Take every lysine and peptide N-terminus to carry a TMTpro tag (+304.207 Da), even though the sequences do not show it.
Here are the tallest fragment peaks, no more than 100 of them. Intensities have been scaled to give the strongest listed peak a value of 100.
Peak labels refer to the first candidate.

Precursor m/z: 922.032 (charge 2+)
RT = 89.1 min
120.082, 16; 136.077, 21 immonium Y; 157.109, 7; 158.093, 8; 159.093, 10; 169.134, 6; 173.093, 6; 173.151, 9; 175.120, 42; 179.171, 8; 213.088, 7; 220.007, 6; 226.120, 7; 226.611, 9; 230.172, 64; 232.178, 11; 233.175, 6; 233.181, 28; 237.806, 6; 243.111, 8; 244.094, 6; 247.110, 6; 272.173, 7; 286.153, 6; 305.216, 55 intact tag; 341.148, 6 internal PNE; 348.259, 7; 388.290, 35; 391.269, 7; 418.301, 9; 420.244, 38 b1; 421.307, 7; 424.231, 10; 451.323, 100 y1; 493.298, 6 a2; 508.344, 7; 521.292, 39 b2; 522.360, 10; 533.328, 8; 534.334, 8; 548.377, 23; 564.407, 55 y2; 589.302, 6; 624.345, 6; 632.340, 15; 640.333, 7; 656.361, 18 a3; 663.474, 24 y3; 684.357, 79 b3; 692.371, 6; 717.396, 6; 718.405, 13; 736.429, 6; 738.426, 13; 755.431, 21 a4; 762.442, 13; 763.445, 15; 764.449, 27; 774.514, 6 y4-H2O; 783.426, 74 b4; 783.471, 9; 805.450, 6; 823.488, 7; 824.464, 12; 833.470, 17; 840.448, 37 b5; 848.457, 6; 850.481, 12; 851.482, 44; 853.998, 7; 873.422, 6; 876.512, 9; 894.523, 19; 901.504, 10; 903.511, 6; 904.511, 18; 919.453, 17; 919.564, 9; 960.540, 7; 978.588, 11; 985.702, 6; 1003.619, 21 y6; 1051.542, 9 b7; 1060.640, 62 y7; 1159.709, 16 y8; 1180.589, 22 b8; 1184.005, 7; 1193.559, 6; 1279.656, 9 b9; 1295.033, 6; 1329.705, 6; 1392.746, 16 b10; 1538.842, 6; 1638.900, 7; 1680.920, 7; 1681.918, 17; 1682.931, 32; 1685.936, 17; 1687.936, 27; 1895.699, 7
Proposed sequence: DTYVGPNEVLK (confidence 99%)
Modifications: only the fixed ones
Explained intensity: 44%
Backbone bonds with an ion: 9 of 10
Protein: Protein TASOR (Tasor, Q69ZR9)
Observed mass: 1842.049 Da
Residues the ladder does not order: P6-N7

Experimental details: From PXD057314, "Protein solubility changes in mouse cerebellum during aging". Source species: Mus musculus. The proteins were cleaved with trypsin. MS/MS on Orbitrap Exploris 480, fragmentation by HCD.